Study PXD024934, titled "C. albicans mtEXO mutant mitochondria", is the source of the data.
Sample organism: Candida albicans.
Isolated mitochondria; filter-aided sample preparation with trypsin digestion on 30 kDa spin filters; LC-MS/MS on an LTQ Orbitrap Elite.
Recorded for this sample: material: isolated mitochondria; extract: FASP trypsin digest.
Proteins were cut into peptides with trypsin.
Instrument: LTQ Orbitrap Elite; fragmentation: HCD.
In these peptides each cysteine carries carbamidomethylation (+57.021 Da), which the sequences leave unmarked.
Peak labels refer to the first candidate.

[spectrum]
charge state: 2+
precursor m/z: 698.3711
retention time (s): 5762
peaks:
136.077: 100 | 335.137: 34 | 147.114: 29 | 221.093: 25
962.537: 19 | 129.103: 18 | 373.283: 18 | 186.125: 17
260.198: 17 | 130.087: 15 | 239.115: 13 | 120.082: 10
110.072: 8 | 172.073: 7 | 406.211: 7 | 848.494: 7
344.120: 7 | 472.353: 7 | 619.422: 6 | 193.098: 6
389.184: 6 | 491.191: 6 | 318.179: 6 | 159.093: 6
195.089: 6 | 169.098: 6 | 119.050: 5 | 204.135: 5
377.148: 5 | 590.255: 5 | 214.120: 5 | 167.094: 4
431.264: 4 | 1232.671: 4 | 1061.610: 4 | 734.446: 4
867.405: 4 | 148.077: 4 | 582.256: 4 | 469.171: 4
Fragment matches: y1 = 147.114, y2 = 260.198, y3 = 373.283, y4 = 472.353, y5 = 619.422, y6 = 734.446, y7 = 848.494, y8 = 962.537, y9 = 1061.610, y11 = 1232.671, b2 = 221.093, b3 = 335.137, y1-18 = 129.103, y1-17 = 130.087, a2 = 193.098, int(GN) = 172.073, int(NV-28) = 186.125, int(NV) = 214.120, int(NND) = 344.120, int(NDF) = 377.148, int(NNDF) = 491.191, imm F = 120.082, imm Y = 136.077
Top hit: YGNVNNDFVLLK
Certainty: very high, 99%
Bond coverage: 11 of 11; Neutral mass: 1394.728 Da
Looks chimeric with: THDDLWVVLNGK (2+, m/z 698.87): y2 = 204.135, b2 = 239.115, y3 = 318.179, y4 = 431.264, b4 = 469.171, b5 = 582.256, b7 = 867.405